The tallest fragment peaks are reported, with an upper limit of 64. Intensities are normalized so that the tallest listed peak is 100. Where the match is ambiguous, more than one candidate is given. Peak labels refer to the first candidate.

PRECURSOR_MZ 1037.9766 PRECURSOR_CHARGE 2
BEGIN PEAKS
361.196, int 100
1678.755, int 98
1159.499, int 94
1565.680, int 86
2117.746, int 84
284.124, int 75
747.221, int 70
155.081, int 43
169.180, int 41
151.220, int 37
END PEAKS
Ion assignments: 361.196 y2, 1678.755 y13, 1159.499 y9, 1565.680 y12, 284.124 b3, 155.081 b2
Peptide: GPEILENYSSFFSQDWR [very likely, 90%]
Modifications: none; Elemental formula: C95H131N23O30; Mass error: -2.2 ppm; Share of listed intensity explained: 68%; Cleavages seen: 6 of 16; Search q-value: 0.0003; Observed mass: 2073.939 Da; Stretches of unproven order: G1-P2, E6-Y8, S9-D15, W16-R17

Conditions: The digest was prepared with trypsin. Acquisition was done on Q Exactive.